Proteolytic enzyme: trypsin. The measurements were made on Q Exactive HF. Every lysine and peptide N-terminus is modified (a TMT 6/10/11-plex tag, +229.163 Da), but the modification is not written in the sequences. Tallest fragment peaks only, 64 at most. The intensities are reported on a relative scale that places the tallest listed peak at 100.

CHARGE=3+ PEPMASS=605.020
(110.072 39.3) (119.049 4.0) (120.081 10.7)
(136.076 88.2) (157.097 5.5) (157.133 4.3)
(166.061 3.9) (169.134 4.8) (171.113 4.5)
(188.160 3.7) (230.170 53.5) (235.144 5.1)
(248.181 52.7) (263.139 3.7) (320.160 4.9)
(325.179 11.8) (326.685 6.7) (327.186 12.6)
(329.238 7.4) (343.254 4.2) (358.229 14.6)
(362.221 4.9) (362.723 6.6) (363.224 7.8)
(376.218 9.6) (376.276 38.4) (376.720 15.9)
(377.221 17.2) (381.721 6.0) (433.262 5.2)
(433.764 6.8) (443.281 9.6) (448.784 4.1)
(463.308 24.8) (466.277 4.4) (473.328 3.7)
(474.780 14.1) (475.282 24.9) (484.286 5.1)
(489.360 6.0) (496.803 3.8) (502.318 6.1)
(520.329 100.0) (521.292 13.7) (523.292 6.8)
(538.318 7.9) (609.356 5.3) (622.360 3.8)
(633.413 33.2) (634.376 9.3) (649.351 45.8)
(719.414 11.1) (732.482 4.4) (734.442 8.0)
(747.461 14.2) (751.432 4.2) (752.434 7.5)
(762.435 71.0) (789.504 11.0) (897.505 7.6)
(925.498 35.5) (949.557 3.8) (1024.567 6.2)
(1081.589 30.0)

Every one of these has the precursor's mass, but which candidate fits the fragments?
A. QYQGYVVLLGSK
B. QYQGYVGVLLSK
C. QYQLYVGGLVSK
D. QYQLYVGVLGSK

The answer is D.

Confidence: secure, 99%
Explained peaks: 520.329 -> y3, 136.076 -> imm Y, 762.435 -> b4, 230.170 -> cleaved tag, 649.351 -> b3, 376.276 -> y1, 925.498 -> b5, 633.413 -> y4, 1081.589 -> b7, 463.308 -> y2, 358.229 -> b1, 521.292 -> b2, 719.414 -> y11-18^2, 789.504 -> y6, 376.218 -> int(LYV), 734.442 -> a4, 897.505 -> a5, 1024.567 -> b6, 502.318 -> y3-18, 157.097 -> int(VG), 235.144 -> int(YV-28), 320.160 -> int(YVG), 171.113 -> int(LG), 732.482 -> y5, 263.139 -> int(YV)